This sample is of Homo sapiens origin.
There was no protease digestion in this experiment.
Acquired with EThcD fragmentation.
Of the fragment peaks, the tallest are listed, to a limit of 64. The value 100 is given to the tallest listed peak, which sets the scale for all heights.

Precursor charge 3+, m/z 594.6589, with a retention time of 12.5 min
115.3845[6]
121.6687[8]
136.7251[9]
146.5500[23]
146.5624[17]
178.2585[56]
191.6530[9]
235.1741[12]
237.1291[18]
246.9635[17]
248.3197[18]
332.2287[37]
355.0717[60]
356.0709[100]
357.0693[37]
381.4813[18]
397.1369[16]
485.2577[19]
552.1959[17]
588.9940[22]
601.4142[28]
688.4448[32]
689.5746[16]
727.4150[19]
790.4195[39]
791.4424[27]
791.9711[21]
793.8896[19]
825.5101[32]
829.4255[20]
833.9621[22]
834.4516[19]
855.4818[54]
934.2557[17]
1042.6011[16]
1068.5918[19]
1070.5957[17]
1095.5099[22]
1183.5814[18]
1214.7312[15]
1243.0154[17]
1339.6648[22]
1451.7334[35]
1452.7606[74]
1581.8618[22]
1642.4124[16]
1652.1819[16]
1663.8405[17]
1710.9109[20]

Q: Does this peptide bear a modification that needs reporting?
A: No, none to report.

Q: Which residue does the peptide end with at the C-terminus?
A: A, that is, alanine.

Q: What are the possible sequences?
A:
  VSKLRSHENKSVAQQA, 99%

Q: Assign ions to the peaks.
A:
c3 332.2287
p-NH3 3+ 588.9940
c5 601.4142
c6 688.4448
c13 2+ 727.4150
z14 2+ 790.4195
c14 2+ 791.4424
c7 825.5101
z8 829.4255
c15 2+ 855.4818
c9 1068.5918
z10 1095.5099
z12+H 1339.6648
z13 1451.7334
z13+H 1452.7606
c14 1581.8618